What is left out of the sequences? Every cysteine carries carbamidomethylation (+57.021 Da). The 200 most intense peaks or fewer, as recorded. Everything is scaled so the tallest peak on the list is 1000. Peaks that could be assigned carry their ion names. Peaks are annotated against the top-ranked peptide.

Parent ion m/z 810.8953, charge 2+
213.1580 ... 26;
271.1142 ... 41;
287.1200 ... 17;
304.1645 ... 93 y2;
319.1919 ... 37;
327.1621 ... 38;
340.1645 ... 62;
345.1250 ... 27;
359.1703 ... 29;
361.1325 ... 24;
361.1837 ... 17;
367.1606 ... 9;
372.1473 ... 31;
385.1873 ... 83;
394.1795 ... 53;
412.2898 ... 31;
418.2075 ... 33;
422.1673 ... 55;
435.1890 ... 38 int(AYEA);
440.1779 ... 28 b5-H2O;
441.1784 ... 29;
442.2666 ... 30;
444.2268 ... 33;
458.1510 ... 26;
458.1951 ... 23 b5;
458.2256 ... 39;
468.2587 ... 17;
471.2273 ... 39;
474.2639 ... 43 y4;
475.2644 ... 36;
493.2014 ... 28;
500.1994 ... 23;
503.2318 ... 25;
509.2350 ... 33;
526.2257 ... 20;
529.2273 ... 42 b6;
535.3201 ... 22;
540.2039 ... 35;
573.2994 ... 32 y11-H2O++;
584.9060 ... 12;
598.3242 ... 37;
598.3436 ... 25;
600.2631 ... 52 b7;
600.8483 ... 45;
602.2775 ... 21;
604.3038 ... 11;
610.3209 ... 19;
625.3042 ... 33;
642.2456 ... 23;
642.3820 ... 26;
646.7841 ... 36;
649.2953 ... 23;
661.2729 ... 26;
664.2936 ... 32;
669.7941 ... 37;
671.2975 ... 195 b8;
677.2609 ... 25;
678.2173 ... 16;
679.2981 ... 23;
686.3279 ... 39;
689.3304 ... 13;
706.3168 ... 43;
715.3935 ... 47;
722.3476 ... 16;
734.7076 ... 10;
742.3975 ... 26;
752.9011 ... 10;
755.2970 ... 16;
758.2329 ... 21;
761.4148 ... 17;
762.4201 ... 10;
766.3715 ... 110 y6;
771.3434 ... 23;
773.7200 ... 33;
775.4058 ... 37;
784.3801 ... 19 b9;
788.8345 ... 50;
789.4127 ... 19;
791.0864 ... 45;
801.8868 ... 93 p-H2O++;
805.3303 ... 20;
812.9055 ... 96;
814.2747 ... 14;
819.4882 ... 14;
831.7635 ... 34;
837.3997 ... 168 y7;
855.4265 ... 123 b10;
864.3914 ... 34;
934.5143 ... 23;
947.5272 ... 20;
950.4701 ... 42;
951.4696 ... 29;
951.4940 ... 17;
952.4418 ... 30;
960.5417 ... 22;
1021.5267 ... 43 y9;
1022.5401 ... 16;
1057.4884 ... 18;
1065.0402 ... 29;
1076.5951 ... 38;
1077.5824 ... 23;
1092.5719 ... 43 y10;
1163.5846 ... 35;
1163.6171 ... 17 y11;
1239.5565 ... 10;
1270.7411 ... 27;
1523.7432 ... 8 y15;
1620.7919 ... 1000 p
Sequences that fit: {"PTGSDAAALAYEAVER": "99%"}
Formula: C69H109N19O26
Calculated monoisotopic mass: 1619.7791 Da
Precursor mass error: -1.9 ppm
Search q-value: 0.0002
Source protein: Signal recognition particle receptor FtsY (ftsY, A0A0H3CEE0)
Protein's organism: Caulobacter vibrioides
Measured neutral mass: 1619.776 Da
Stretches of unproven order: T2-D5, Y11-E12, A13-V14, E15-R16

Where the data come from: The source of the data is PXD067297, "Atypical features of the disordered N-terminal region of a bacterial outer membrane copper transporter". The sample was sourced from Caulobacter vibrioides NA1000. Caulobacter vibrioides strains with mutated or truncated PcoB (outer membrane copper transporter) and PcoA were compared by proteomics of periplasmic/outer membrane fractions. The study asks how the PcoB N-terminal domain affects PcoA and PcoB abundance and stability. Proteolysis was carried out with trypsin. Instrument = timsTOF Pro.